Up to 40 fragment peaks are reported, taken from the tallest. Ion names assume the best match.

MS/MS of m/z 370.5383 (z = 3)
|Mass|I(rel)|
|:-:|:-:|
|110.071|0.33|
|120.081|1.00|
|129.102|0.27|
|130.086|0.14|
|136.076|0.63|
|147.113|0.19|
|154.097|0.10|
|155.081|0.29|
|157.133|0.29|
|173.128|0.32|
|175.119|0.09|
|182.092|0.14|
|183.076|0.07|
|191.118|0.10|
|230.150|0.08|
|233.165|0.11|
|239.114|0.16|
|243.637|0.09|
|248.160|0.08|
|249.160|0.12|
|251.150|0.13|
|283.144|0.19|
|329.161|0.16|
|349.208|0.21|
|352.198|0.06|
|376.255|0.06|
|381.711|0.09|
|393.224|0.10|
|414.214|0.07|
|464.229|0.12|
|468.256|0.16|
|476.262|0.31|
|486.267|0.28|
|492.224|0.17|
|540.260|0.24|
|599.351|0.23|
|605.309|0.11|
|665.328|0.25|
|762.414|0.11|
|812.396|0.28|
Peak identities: 147.113: y1 +K, 376.255: y3 +TK, 665.328: y5 +C[Carbamidomethyl]E, 812.396: y6 +F, 605.309: b5, 129.102: y1-H2O, 130.086: y1-NH3, 157.133: a2, 120.081: immonium F
Sequence: AIIFC[Carbamidomethyl]ETKK (confidence 0.95)
PTMs: carbamidomethylation on C5 | Elemental formula: C50H84N12O14S | Bonds covered: 5 of 8 | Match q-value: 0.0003 | Residues the ladder does not order: A1-I3, T7-K8
Further peaks fit a co-eluting peptide: QAFYLHTTK, charge 3, m/z 370.20; its peaks: 248.160: y2, 349.208: y3, 486.267: y4, 599.351: y5, 762.414: y6

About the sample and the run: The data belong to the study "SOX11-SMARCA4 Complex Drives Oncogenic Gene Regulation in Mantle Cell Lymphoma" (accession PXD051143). This sample is of Homo sapiens origin. Recorded for this sample: strain: JVM2; material: nuclear protein extract; genotype: BioID2-SOX11 fusion; treatment: doxycycline 0.1 ug/mL and biotin 50 uM; time: 24 h; extract: streptavidin pull-down of biotinylated proteins. Proteins were cut into peptides with trypsin. Setup: Orbitrap Fusion Lumos, HCD.